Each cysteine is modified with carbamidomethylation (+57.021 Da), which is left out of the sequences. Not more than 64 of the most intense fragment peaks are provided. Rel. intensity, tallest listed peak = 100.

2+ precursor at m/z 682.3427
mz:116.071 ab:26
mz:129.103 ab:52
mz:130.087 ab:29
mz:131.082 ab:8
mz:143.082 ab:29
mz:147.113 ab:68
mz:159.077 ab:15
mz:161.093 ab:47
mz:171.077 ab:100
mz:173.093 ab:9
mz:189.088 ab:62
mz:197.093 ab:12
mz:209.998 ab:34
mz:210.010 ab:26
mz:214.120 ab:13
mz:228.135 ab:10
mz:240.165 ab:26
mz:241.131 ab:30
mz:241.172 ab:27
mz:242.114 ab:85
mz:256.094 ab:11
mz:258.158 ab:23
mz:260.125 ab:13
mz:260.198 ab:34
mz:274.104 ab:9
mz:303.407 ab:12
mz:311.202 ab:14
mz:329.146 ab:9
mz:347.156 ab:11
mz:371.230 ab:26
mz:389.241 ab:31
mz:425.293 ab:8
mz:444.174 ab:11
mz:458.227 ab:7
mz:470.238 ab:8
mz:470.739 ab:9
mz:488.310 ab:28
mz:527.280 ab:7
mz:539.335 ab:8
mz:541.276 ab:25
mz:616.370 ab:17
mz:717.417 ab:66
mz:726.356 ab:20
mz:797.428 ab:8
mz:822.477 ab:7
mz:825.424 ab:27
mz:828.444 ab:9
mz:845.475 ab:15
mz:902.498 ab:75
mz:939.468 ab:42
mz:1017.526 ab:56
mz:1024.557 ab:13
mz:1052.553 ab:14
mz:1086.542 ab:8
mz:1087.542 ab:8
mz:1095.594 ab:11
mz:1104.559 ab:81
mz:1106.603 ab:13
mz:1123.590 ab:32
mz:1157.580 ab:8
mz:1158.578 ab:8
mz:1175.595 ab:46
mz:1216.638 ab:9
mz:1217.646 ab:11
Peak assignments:
- 147.113: y1
- 260.198: y2
- 389.241: y3
- 488.310: y4
- 616.370: y5
- 717.417: y6
- 845.475: y7
- 902.498: y8
- 1017.526: y9
- 1104.559: y10
- 1175.595: y11
- 189.088: b2
- 260.125: b3
- 347.156: b4
- 129.103: y1-H2O
- 130.087: y1-NH3
- 371.230: y3-H2O
- 828.444: y7-NH3
- 1086.542: y10-H2O
- 1157.580: y11-H2O
- 1158.578: y11-NH3
- 171.077: b2-H2O
- 242.114: b3-H2O
- 329.146: b4-H2O
- 444.174: b5-H2O
- 161.093: a2
- 131.082: internal AS-CO
- 159.077: internal AS
- 173.093: internal TA
- 228.135: internal QV
- 256.094: internal ASD-H2O
- 274.104: internal ASD
- 458.227: internal TQVE
- 1087.542: y10-H2O 13C
Leading candidate: STASDGQTQVEIK (very high, 99%)
Modifications: none
Formula: C55H94N16O24
Monoisotopic mass: 1362.6627 Da
Intensity explained: 66%
Bond coverage: 11 of 12
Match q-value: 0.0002
Protein: Heat shock 70 kDa protein cognate 5 (Hsc70-5, P29845)
Taxon: Drosophila melanogaster
Order taken from the database: S1-T2

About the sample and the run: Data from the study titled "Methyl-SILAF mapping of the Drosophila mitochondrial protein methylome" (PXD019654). In terms of species, the sample is from Drosophila melanogaster. Protease for the digest: trypsin. The peptide ions were fragmented by HCD.